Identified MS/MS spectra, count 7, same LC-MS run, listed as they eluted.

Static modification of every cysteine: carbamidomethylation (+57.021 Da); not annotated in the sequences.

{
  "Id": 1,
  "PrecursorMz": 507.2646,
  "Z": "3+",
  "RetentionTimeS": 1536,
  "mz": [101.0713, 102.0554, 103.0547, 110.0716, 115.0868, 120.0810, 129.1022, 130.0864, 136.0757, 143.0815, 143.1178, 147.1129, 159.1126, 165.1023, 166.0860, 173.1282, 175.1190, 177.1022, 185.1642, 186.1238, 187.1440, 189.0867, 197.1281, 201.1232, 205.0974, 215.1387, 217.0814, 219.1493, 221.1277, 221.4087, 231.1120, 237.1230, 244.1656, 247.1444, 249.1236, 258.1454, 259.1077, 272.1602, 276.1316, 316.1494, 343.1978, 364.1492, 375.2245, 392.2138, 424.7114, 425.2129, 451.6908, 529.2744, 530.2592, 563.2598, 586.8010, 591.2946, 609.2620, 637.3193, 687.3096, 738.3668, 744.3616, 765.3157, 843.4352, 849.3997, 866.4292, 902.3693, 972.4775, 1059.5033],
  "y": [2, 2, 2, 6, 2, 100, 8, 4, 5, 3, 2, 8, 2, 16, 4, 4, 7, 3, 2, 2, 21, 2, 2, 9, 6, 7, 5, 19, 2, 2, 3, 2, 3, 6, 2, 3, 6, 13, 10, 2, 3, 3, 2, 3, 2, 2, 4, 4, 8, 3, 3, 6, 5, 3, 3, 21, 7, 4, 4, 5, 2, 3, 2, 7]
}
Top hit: VFTLSEVSQHSSAK (0.99)
PTMs: none | Theoretical neutral mass: 1518.7678 Da | Error: +2.7 ppm | Bond coverage: 9 of 13
Fragment matches:
120.0810  imm(F)
187.1440  int(TL-28)
219.1493  a2
201.1232  y2-17
530.2592  y10^2
129.1022  y1-18
147.1129  y1
744.3616  y7
1059.5033  y10
215.1387  int(TL)
247.1444  b2
110.0716  imm(H)
217.0814  int(SE)
529.2744  y5
130.0864  y1-17
843.4352  y8
231.1120  int(FT-18)
392.2138  y4
637.3193  y12^2
586.8010  y11^2
101.0713  imm(Q)
316.1494  int(SEV)
221.1277  int(FT-28)
189.0867  int(SE-28)
102.0554  imm(E)
972.4775  y9
249.1236  int(FT)
197.1281  int(TL-18)

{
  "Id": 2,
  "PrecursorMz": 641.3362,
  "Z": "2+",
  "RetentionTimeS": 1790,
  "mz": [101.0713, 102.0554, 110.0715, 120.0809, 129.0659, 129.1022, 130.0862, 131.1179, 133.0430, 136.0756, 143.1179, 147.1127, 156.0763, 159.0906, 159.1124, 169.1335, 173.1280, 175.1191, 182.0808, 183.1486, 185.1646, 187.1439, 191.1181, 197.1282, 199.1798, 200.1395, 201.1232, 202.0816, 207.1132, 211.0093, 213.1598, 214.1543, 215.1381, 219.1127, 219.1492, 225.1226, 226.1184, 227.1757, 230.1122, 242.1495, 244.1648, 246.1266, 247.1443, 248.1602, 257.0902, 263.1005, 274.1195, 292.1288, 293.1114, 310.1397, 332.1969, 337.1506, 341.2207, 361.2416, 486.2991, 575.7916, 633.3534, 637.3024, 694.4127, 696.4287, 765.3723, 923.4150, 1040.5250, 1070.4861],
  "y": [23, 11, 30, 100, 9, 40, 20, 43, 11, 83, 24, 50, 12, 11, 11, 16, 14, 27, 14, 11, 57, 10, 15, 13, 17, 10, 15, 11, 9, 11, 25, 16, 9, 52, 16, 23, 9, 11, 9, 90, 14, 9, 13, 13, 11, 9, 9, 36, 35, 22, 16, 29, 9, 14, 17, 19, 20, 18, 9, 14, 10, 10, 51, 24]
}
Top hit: IQGSSDFSVLTK (0.90)
PTMs: none | Theoretical neutral mass: 1280.6612 Da | Error: -2.6 ppm | Bond coverage: 5 of 11
Fragment matches:
120.0809  imm(F)
242.1495  b2
1040.5250  y10
147.1127  y1
129.1022  y1-18
101.0713  imm(Q)
225.1226  b2-17
130.0862  y1-17
575.7916  y11-18^2
214.1543  a2
361.2416  y3
248.1602  y2
694.4127  y6

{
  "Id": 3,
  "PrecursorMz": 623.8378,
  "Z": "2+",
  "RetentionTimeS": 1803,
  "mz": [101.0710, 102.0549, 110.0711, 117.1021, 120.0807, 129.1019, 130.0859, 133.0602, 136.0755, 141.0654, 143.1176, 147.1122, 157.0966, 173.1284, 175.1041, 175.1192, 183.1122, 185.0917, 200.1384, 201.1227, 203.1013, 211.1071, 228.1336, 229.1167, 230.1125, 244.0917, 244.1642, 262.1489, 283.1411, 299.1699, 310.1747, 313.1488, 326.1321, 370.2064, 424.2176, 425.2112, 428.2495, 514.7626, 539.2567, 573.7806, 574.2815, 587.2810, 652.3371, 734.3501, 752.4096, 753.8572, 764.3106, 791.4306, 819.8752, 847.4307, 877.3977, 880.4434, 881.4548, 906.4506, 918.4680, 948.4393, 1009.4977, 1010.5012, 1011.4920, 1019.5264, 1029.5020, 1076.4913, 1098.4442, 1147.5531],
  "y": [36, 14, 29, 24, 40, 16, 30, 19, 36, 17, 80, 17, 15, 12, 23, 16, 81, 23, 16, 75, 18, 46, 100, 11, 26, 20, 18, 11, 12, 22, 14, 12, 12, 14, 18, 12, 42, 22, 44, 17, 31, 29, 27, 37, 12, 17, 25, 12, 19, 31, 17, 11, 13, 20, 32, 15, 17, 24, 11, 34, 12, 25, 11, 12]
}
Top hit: VQLDYTVPSPK (0.99)
PTMs: none | Theoretical neutral mass: 1245.6605 Da | Error: +0.4 ppm | Bond coverage: 6 of 10
Fragment matches:
228.1336  b2
211.1071  b2-17
428.2495  y4
136.0755  imm(Y)
101.0710  imm(Q)
1019.5264  y9
130.0859  y1-17
906.4506  y8
244.1642  y2
147.1122  y1
129.1019  y1-18
200.1384  a2
791.4306  y7
Probable second peptide in the scan: EVDQTFHEEVINYSR [z=3] - y1 175.1192, b2 229.1167, y2 262.1489, y3 425.2112, y4 539.2567, y5 652.3371, y7 880.4434, y8 1009.4977

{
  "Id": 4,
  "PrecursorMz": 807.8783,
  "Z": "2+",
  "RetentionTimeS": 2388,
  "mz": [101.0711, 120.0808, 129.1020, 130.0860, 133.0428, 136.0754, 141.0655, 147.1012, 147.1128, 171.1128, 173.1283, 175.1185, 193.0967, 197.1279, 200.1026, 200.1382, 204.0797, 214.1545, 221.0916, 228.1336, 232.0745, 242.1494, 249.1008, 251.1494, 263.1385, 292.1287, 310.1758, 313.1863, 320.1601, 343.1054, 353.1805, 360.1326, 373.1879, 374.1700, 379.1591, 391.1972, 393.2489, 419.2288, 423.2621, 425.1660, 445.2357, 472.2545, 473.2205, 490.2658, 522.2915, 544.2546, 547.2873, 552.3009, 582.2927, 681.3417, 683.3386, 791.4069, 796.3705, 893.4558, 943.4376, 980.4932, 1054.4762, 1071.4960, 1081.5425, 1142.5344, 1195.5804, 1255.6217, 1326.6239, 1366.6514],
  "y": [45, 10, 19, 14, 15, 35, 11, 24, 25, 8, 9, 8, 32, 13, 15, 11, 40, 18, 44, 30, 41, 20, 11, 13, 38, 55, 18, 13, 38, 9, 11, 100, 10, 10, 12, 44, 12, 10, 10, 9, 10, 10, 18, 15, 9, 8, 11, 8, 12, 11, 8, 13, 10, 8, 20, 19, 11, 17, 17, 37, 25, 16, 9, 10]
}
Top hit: CAQLAQFDEELYK (0.99)
PTMs: only the fixed ones | Theoretical neutral mass: 1613.7396 Da | Error: +1.5 ppm | Bond coverage: 11 of 12
Fragment matches:
360.1326  b3
101.0711  imm(Q)
232.0745  b2
204.0797  a2
1142.5344  y9
136.0754  imm(Y)
147.1128  y1
943.4376  y7
129.1020  y1-18
310.1758  y2
473.2205  b4
1071.4960  y8
1255.6217  y10
133.0428  a1
130.0860  y1-17
313.1863  int(AQL)
681.3417  y5
1054.4762  y8-17
1366.6514  y11-17
423.2621  y3
120.0808  imm(F)
796.3705  y6
343.1054  b3-17
683.3386  y11-18^2
552.3009  y4
544.2546  b5

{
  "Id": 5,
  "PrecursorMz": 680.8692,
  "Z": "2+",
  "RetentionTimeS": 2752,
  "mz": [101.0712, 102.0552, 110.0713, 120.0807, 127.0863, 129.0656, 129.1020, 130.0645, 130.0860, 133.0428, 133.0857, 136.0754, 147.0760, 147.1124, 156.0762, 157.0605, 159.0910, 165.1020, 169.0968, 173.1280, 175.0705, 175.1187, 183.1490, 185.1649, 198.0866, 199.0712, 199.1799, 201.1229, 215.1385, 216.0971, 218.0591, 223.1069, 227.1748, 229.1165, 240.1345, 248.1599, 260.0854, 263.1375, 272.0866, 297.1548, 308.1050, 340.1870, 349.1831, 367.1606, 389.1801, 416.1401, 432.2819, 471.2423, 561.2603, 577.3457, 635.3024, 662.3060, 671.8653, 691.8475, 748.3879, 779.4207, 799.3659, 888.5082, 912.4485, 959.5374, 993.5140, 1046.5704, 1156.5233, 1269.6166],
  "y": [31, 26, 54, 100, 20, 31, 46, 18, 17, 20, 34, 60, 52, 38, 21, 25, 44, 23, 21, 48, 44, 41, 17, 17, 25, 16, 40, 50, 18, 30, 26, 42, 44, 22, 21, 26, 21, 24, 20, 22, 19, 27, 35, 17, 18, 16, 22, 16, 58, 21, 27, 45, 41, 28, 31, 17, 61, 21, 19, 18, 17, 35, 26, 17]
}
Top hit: QSVSADDLLALTK (0.99)
PTMs: none | Theoretical neutral mass: 1359.7246 Da | Error: -0.5 ppm | Bond coverage: 7 of 12
Fragment matches:
129.1020  y1-18
671.8653  p-18^2
147.1124  y1
1046.5704  y10
101.0712  a1
216.0971  b2
248.1599  y2
198.0866  b2-18
297.1548  b3-18
432.2819  y4
888.5082  y8
959.5374  y9
130.0860  y1-17
199.0712  b2-17
Probable second peptide in the scan: SSDGSILLIDEIHTPDSSR [z=3] - b2 175.0705, y1 175.1187, y3 349.1831, y5 561.2603, y6 662.3060, y7 799.3659, y8 912.4485, y10 1156.5233

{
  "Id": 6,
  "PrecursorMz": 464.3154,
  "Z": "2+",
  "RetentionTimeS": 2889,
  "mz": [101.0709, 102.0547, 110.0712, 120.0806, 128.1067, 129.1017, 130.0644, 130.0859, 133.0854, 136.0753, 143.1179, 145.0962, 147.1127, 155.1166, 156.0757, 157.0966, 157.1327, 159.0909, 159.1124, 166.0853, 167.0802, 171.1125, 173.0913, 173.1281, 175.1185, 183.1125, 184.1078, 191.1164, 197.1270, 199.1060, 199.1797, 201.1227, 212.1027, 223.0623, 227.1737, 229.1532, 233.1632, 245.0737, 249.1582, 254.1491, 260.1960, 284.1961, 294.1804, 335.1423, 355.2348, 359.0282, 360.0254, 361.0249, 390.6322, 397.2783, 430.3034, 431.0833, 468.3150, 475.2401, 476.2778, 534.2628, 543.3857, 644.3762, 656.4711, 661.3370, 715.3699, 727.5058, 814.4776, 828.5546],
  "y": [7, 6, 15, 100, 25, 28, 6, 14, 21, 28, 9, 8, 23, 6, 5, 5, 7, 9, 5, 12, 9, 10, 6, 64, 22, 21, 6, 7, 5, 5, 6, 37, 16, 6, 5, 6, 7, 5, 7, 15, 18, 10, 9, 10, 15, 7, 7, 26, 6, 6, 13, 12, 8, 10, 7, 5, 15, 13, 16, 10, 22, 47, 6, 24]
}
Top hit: VTALLGILK (0.99)
PTMs: none | Theoretical neutral mass: 926.6165 Da | Error: -0.2 ppm | Bond coverage: 7 of 8
Fragment matches:
173.1281  a2
727.5058  y7
201.1227  b2
129.1017  y1-18
828.5546  y8
147.1127  y1
183.1125  b2-18
260.1960  y2
656.4711  y6
355.2348  int(ALLG)
254.1491  b3-18
543.3857  y5
130.0859  y1-17
430.3034  y4
284.1961  int(LLG)
397.2783  int(LLGI)

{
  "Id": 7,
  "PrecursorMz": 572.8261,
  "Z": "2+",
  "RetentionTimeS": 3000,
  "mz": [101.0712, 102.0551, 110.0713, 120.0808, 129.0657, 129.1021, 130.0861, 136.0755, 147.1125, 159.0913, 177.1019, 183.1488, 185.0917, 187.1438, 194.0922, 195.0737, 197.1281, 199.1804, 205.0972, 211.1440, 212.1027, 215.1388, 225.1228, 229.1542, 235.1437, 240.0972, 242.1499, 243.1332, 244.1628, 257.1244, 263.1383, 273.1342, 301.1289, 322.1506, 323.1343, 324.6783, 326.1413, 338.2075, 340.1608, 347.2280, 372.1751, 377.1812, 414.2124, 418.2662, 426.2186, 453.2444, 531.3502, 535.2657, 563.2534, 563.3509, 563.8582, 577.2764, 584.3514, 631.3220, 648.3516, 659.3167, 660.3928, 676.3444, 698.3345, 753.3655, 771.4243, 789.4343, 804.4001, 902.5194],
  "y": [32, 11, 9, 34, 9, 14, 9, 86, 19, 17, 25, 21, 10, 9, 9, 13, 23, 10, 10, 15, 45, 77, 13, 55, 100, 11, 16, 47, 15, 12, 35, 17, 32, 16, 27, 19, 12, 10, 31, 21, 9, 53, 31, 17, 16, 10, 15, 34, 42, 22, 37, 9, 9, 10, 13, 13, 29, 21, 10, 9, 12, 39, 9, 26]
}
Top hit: ELLEELASLK (0.99)
PTMs: none | Theoretical neutral mass: 1143.6387 Da | Error: -0.9 ppm | Bond coverage: 7 of 9
Fragment matches:
215.1388  a2
243.1332  b2
789.4343  y7
660.3928  y6
902.5194  y8
347.2280  y3
147.1125  y1
418.2662  y4
531.3502  y5
129.1021  y1-18
225.1228  b2-18
771.4243  y7-18
102.0551  a1
338.2075  b3-18
130.0861  y1-17
372.1751  int(LEE)

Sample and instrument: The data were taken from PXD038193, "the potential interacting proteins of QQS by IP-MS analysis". Taxon: Arabidopsis thaliana. Sample details: material: anthers; time: flower stage 12-15; genotype: wild type; extract: anti-FLAG immunoprecipitation. Proteolytic enzyme: trypsin. Fragmentation was carried out by HCD, with LTQ as the instrument.